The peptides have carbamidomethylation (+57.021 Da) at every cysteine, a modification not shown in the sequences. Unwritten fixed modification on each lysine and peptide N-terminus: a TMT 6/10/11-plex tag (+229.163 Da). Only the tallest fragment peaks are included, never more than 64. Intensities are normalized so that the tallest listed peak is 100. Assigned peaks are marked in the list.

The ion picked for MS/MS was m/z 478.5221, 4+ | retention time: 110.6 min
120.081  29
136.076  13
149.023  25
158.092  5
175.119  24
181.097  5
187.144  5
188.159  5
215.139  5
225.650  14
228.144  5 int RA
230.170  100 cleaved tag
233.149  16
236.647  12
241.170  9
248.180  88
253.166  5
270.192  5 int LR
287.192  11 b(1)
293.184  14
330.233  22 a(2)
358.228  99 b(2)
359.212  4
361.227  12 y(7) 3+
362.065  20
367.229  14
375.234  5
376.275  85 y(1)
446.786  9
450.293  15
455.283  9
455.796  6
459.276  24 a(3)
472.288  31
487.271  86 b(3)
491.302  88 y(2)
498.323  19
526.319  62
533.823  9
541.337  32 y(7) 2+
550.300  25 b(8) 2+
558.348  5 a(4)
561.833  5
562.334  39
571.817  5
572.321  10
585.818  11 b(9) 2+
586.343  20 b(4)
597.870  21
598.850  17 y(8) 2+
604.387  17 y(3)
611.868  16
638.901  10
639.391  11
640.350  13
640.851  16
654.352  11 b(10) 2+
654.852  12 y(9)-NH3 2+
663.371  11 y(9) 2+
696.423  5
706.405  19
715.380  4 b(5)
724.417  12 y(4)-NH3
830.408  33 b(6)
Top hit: GAEVEDLRAHIDK (0.99)
Molecular formula: C77[13C]8H141N21[15N]2O26
Monoisotopic mass: 1910.0627 Da
Precursor mass error: -1.8 ppm
Share of listed intensity explained: 54%
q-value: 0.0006

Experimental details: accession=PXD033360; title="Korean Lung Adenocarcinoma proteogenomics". The sample material stems from Homo sapiens. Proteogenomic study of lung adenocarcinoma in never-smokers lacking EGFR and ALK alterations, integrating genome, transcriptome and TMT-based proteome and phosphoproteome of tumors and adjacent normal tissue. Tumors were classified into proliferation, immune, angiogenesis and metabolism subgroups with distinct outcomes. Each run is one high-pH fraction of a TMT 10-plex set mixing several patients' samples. Recorded for this sample: material: lung tissue; clinical group: never-smoker lung adenocarcinoma without EGFR or ALK alteration; extract: tryptic peptides, high-pH reversed-phase fraction, global proteome; fraction: 3. Peptides were generated by digestion with trypsin. Instrument and fragmentation method: Q Exactive, HCD.